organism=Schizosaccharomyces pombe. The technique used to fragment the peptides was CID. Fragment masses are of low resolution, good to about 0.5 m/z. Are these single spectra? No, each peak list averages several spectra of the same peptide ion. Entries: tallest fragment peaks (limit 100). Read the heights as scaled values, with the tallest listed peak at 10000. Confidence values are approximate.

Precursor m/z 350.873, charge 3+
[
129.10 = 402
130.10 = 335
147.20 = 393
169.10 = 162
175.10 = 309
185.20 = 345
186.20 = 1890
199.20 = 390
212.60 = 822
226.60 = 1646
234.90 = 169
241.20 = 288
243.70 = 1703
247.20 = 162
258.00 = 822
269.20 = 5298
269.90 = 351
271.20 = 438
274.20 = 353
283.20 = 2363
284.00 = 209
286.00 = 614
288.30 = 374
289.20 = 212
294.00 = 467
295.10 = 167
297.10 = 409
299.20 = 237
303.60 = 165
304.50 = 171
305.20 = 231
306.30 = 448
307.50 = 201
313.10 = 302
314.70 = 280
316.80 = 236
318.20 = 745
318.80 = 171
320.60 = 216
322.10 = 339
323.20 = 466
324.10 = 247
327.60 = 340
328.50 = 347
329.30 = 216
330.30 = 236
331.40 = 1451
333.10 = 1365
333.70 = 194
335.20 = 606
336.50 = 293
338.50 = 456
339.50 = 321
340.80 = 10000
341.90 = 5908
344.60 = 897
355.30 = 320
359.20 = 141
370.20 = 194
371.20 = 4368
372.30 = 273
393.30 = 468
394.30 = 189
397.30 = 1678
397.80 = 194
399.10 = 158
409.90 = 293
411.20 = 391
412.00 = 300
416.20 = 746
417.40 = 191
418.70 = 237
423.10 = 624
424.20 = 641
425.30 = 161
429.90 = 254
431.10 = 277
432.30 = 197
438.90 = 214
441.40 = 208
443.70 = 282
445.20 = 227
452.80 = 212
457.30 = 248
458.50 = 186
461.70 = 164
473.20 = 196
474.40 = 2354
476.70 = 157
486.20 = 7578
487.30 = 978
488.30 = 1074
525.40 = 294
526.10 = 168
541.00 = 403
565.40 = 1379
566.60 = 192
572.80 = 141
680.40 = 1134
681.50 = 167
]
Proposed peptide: TRPPIDPVR - 0.99
Elemental formula: C46H79N15O13
Calculated mass: 1049.5982 Da
Bond coverage: 6 of 8
Taxon: Schizosaccharomyces pombe
Residues whose order the peaks leave open: T1-R2, P7-V8
What each peak is:
175.10	y1
186.20	y3++
226.60	b4++
243.70	y4++
258.00	b2
283.20	b5++
340.80	b6++
355.30	b3
371.20	y3
372.30	y3 isotope
397.30	y7++
486.20	y4
487.30	y4 isotope
565.40	b5
566.60	b5 isotope
680.40	b6
681.50	b6 isotope